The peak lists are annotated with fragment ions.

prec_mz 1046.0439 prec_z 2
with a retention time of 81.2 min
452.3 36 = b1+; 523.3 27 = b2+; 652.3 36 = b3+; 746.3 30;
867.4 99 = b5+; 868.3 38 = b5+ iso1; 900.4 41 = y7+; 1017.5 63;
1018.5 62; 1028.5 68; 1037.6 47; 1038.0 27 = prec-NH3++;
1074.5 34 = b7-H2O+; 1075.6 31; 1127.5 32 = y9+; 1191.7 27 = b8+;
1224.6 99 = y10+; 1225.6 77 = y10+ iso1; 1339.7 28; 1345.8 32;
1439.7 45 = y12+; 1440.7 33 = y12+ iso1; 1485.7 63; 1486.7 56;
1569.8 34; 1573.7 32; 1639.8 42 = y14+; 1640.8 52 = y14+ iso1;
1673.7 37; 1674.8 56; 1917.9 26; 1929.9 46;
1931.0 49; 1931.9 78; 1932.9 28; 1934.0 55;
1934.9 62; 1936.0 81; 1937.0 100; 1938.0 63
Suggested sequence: (tmtpro)-FAETNPQVYYQASLR (90%)
PTMs: a TMTpro tag on the N-terminus; Elemental formula: C89[13C]7H144N22[15N]2O28; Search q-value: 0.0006; Precursor neutral mass: 2090.073 Da

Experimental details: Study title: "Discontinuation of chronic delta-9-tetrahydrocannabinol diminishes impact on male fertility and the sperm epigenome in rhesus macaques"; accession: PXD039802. Sample from Macaca mulatta. The protein sample was treated with trypsin for digestion. The instrument was Orbitrap Fusion. Fragment masses are of low resolution, good to about 0.5 m/z.